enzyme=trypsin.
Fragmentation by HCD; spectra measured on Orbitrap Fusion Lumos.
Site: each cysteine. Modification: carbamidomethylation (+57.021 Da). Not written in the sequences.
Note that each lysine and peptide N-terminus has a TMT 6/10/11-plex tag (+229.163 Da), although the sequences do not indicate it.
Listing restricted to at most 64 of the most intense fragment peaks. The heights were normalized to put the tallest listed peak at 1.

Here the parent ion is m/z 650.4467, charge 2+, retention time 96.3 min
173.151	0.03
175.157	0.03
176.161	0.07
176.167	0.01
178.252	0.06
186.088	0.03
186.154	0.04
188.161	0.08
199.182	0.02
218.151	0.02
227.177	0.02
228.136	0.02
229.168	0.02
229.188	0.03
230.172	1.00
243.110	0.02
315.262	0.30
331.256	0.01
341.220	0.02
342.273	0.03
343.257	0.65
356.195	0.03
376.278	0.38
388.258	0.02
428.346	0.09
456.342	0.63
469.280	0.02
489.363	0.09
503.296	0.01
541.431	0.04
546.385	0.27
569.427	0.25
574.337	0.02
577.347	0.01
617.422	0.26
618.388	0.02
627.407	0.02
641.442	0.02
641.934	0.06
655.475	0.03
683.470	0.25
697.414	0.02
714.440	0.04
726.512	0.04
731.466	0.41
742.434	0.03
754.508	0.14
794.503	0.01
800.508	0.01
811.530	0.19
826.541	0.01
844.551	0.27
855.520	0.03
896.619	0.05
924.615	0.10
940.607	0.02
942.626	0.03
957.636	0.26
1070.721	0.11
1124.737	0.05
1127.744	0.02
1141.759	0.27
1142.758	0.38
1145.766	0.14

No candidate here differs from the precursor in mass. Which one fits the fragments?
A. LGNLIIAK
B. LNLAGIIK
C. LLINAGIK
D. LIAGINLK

Answer: C (LLINAGIK). b and y ions matched in the spectrum: 5 for A, 6 for B, 14 for C and 8 for D.

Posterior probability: 99%
Interpreted peaks: int. NA = 186.088 | int. LI-28 = 199.182 | int. LI = 227.177 | int. IN = 228.136 | cleaved tag = 230.172 | int. NAG = 243.110 | a1 = 315.262 | int. LIN = 341.220 | b1 = 343.257 | int. INAG = 356.195 | y1 = 376.278 | a2 = 428.346 | b2 = 456.342 | y2 = 489.363 | a3 = 541.431 | y3 = 546.385 | b3 = 569.427 | y4 = 617.422 | p-18^2 = 641.442 | p-17^2 = 641.934 | a4 = 655.475 | b4 = 683.470 | y5-17 = 714.440 | a5 = 726.512 | y5 = 731.466 | b5 = 754.508 | b6-17 = 794.503 | b6 = 811.530 | y6 = 844.551 | a7 = 896.619 | b7 = 924.615 | y7-17 = 940.607 | y7 = 957.636